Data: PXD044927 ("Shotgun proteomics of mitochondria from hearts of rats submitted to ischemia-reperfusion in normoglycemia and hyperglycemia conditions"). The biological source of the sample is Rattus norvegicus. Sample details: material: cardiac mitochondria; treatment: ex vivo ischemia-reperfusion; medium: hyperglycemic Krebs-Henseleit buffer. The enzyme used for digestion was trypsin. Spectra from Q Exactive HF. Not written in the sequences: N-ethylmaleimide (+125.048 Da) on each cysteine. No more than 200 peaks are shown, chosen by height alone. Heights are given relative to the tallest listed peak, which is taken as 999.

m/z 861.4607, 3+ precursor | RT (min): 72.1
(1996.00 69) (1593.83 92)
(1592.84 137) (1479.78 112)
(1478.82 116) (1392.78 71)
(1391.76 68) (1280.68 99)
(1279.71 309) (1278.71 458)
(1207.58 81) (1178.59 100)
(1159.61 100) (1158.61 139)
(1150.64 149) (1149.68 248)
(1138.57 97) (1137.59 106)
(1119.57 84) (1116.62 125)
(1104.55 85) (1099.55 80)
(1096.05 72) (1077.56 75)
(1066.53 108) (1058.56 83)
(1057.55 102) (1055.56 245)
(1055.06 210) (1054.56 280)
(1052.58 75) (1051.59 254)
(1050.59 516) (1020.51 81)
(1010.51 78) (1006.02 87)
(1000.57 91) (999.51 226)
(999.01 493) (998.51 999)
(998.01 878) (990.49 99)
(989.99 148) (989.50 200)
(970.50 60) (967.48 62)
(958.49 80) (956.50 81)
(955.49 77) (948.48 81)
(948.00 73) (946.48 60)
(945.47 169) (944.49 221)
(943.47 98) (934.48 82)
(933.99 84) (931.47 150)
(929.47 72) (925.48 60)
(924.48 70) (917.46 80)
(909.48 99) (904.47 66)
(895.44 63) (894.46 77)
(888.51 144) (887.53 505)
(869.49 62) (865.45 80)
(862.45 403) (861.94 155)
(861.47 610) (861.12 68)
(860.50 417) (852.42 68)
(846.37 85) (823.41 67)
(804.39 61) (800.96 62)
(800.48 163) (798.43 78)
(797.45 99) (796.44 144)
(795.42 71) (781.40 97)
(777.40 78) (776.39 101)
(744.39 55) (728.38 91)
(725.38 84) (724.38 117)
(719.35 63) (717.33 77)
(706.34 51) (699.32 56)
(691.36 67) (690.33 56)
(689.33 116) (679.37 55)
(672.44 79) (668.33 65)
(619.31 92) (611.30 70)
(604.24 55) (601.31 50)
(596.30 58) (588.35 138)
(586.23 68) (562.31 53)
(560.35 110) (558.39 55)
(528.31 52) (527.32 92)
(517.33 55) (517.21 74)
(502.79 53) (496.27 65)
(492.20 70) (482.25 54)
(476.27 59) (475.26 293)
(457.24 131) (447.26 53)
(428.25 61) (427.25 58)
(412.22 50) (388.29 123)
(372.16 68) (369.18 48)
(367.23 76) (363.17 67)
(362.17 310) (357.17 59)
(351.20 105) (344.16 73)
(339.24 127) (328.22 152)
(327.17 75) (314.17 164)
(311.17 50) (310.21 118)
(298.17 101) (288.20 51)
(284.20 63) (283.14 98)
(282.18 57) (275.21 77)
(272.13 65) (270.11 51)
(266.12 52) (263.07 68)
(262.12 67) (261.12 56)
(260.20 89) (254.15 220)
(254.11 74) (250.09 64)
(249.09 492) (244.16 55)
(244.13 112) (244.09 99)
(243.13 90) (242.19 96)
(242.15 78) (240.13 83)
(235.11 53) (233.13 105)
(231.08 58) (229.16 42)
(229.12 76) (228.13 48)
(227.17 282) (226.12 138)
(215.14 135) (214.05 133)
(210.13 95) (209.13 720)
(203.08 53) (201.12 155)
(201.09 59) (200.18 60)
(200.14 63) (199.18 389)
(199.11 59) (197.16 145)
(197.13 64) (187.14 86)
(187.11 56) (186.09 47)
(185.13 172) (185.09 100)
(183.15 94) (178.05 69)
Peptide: IITM(ox)LPSSMNSIEVYSGANGILKK, probability 99%
Modifications: oxidation on M4
Calculated monoisotopic mass: 2581.3495 Da
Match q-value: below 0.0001
From protein: 3-hydroxyisobutyrate dehydrogenase, mitochondrial (Hibadh, P29266)
Protein's organism: Rattus norvegicus
Measured neutral mass: 2581.360 Da
Fragment ions: y2 (275.21); y3 (388.29); y5 (558.39); y6 (672.44); y8 (800.48); y9 (887.53); y10 (1050.59); y11 (1149.68); y12 (1278.71); y13 (1391.76); y14 (1478.82); y15 (1592.84); y19^2 (998.01); y20^2 (1054.56); y22^2 (1178.59); b2 (227.17); b3 (328.22); b4 (475.26); b5 (588.35); b10 (1104.55); y19-NH3^2 (989.50); y21-NH3^2 (1119.57); b3-H2O (310.21); b4-H2O (457.24); a2 (199.18); a4 (447.26); a5 (560.35); internal PSS-H2O (254.11); internal PSS (272.13); internal GIL (284.20); internal LPS (298.17); internal ITM(ox)-H2O (344.16); internal ITM(ox) (362.17); internal PSSMN (517.21); internal PSSMNS (604.24); a2+i (200.18); b4+i (476.27); y19^2+i (998.51); y19^2+2i (999.01); y19^2+3i (999.51); y10+i (1051.59); y20^2+i (1055.06); y20^2+2i (1055.56); y12+i (1279.71); y13+i (1392.78); y15+i (1593.83)